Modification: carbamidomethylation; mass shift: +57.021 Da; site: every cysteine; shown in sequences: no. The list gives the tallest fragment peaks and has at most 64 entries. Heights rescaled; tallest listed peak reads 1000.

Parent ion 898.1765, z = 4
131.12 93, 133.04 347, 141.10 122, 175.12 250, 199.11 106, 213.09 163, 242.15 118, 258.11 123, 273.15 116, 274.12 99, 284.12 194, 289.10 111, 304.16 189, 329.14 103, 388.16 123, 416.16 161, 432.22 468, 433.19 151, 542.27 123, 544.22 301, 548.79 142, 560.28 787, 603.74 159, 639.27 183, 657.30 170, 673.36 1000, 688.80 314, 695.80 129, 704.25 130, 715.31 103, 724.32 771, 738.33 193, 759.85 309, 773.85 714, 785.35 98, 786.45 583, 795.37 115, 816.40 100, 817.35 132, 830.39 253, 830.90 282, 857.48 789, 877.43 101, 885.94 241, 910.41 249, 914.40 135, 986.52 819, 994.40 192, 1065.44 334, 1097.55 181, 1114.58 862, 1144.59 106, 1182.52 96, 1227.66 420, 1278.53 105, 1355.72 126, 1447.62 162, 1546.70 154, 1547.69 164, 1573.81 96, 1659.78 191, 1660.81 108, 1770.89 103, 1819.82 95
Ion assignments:
ion	m/z
y1 +R	175.12
y2 +E	304.16
y3 +Q	432.22
y4 +Q	560.28
y5 +L	673.36
y6 +L	786.45
y7 +A	857.48
y8 +E	986.52
y9 +Q	1114.58
y10 +L	1227.66
y11 +Q	1355.72
y15	1770.89
y15 2+	885.94
b3 +APD	284.12
b11	1065.44
b13 2+ +PD	639.27
b14 2+ +L	695.80
b15 +G	1447.62
b15 2+	724.32
b16 +V	1546.70
b16 2+	773.85
b17 +L	1659.78
b17 2+	830.39
b18 +C	1819.82
b18 2+	910.41
y4-H2O	542.27
y9-NH3	1097.55
y9-H2O 2+	548.79
y15-NH3 2+	877.43
b15-H2O 2+	715.31
a2	141.10
int(PT)	199.11
int(PD)	213.09
int(QL)	242.15
int(QE)	258.11
int(CL)	274.12
int(CQ)	289.10
int(QEA)	329.14
int(CPTG)	416.16
int(PTGCQ)	544.22
int(PTGCQL)	657.30
immonium C(cam)	133.04
b17 2+ iso1	830.90
b16 iso1	1547.69
Top candidate: APDAGGCLHADPDLGVLCPTGCQLQEALLQQER
Confidence: 99%
Modifications: only the fixed ones
Formula: C149H241N45O52S3
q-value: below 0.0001
Precursor neutral mass: 3588.677 Da

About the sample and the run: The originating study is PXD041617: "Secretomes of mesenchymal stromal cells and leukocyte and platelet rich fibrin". Sample: Homo sapiens. Recorded for this sample: material: L-PRF conditioned medium; extract: conditioned medium, 3 kDa ultrafiltration. The proteins had been digested by trypsin. Note that the data were acquired on LTQ Orbitrap Elite with HCD fragmentation.